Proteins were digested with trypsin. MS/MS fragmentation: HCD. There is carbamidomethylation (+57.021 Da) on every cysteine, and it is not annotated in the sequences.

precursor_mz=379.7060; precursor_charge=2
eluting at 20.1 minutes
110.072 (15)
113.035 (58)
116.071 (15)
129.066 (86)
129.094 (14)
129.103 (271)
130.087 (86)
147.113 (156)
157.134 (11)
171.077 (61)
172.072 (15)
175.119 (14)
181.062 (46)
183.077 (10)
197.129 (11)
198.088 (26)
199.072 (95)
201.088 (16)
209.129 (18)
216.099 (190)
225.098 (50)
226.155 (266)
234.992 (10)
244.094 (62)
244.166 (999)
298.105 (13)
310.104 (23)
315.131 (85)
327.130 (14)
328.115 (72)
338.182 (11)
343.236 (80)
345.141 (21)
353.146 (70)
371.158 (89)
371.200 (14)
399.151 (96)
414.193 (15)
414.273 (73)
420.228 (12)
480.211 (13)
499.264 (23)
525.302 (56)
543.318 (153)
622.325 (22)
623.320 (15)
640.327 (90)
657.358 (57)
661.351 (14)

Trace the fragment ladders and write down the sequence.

Precursor m/z = 379.7060, charge = 2+, neutral mass = 757.397 Da.

y ions: C-terminus first, starting mass water plus a proton (19.018):
y1 147.113: +128.095 = K
y2 244.166: +97.053 = P
y3 343.236: +99.070 = V
y4 414.273: +71.037 = A
y5 543.318: +129.045 = E
y6 657.358: +114.040 = N
Step from the last y ion to MH+: 101.05 = T

b-ion ladder, read starting at the N-terminus, from a single proton (1.007):
b2 216.099: +215.092 = a gap that fits N + T, or Q + S (order open)
b3 345.141: +129.042 = E

The assignment is TNEAVPK, and calculation gives its mass as 757.397 Da.

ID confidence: very strong
Fragment ions: y1-18 129.103 | y1-17 130.087 | y1 147.113 | internal EA-18 183.077 | internal VP 197.129 | b2-18 198.088 | b2-17 199.072 | internal EA 201.088 | b2 216.099 | y2-18 226.155 | internal NE 244.094 | y2 244.166 | internal NEA 315.131 | b3-18 327.130 | b3-17 328.115 | y3 343.236 | b3 345.141 | b4-17 399.151 | y4 414.273 | y5-18 525.302 | y5 543.318 | y6-17 640.327 | y6 657.358